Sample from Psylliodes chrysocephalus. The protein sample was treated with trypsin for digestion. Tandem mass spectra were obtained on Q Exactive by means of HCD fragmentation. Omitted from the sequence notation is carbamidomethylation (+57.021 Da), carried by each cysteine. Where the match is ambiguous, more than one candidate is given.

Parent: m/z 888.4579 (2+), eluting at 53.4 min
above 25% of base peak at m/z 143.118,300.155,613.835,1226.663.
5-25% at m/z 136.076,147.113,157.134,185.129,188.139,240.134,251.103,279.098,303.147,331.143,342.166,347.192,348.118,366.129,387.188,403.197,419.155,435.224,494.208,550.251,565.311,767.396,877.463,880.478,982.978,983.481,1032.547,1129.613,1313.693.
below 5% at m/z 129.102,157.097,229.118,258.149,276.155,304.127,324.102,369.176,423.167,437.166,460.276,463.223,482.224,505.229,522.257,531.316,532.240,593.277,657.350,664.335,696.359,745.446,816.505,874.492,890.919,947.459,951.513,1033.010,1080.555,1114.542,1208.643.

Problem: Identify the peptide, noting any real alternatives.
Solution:
- ALDYSPPSAETLALAEK	very high, 99%

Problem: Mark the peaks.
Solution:
y1-H2O 129.102
immonium Y 136.076
y1 147.113
a2 157.134
b2 185.129
internal LD 229.118
internal YS 251.103
y2 276.155
internal DY 279.098
b3 300.155
y3 347.192
internal DYS-H2O 348.118
internal DYS 366.129
internal SPPS 369.176
a4 435.224
y4 460.276
b4 463.223
internal PPSAE 482.224
a5 522.257
y5 531.316
b5-H2O 532.240
b5 550.251
y11^2 565.311
y12^2 613.835
y13^2 657.350
y7 745.446
y8 874.492
y11 1129.613
y12-H2O 1208.643
y12 1226.663
y13 1313.693

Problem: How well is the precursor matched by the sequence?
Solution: Theory gives m/z 888.4567; the error is then +1.3 ppm.

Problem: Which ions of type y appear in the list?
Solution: y1, y2, y3, y4, y5, y7, y8, y11, y12 and y13.

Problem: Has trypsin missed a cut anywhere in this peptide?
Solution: No site was missed.